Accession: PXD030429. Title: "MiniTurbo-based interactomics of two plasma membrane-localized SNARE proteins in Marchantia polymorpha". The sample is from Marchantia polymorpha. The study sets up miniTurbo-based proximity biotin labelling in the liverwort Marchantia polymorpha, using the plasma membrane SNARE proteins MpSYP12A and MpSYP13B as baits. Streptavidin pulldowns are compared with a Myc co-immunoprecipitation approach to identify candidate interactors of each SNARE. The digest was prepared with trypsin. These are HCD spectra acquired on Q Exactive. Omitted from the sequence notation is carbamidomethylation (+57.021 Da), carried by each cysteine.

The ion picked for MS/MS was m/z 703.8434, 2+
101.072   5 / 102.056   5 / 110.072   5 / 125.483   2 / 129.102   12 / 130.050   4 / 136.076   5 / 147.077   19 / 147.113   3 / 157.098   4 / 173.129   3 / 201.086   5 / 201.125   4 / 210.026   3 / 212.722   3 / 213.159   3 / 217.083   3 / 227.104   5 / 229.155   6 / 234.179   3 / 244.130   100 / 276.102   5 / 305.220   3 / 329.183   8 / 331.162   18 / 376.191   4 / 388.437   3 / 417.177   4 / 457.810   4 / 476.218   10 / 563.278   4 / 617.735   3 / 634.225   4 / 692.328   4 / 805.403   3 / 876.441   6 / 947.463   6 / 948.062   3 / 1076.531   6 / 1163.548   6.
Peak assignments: 147.077 -> y1 +Q, 244.130 -> y2 +P, 331.162 -> y3 +S, 563.278 -> b5, 692.328 -> b6 +E, 805.403 -> b7 +L, 876.441 -> b8 +A, 1076.531 -> b10 +AE, 1163.548 -> b11 +S, 130.050 -> y1-NH3, 227.104 -> y2-NH3, 201.086 -> internal EA, 217.083 -> internal ES, 329.183 -> internal KEA, 101.072 -> Imm-Q, 102.056 -> Imm-E, 136.076 -> Imm-Y
Potential peptides:
1. YKEAAELAAESPQ, 0.99
Elemental formula: C61H95N15O23; Theoretical neutral mass: 1405.6725 Da; Precursor error: -0.2 ppm; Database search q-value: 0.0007; Protein: Clathrin heavy chain (AXG93_2402s1260, A0A176VTJ1); Position in protein: 390-402; Taxon: Marchantia polymorpha; Termini: one end was not made by the enzyme; Residues whose order the peaks leave open: Y1-A5, A9-E10